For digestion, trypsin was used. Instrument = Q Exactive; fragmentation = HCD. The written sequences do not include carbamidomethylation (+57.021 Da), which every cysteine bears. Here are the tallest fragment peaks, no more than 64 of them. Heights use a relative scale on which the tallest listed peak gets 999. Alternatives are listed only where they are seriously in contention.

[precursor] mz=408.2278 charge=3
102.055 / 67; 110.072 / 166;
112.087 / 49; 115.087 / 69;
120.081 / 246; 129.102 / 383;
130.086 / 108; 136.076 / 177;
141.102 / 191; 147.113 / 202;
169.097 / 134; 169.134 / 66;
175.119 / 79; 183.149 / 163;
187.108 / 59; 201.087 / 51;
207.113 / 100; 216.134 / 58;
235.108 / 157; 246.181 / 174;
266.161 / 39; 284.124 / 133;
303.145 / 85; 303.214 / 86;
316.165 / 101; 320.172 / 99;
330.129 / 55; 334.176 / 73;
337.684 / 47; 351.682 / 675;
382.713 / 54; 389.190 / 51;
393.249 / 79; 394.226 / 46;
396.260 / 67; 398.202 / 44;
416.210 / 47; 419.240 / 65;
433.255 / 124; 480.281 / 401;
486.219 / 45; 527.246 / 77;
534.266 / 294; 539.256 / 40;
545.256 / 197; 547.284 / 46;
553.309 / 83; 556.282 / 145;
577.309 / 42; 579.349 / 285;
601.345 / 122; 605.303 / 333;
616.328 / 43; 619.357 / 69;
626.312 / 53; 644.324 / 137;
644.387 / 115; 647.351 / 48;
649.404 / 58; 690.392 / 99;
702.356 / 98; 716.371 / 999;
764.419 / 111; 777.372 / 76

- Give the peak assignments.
  147.113 is y1 +K | 246.181 is y2 +V | 393.249 is y3 +F | 480.281 is y4 +S | 579.349 is y5 +V | 216.134 is b2 +SK | 416.210 is b4 +AE | 545.256 is b5 +E | 644.324 is b6 +V | 129.102 is y1-H2O | 130.086 is y1-NH3 | 398.202 is b4-H2O | 527.246 is b5-H2O | 626.312 is b6-H2O | 616.328 is a6 | 316.165 is internal VSF-H2O | 330.129 is internal AEE | 334.176 is internal VSF | 102.055 is immonium E | 120.081 is immonium F

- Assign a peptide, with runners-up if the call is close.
  SKAEEVVSFVK [confident, 99%]

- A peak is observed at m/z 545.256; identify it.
  The signal at m/z 545.256 corresponds to b5, namely the first 5 residues (SKAEE), charge 1+.

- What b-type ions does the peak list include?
  b2, b4, b5 and b6.

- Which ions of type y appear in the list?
  y1, y2, y3, y4 and y5.

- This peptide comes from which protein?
  FUN14 domain-containing protein 2 (FUNDC2, Q9BWH2), residues 160 to 170.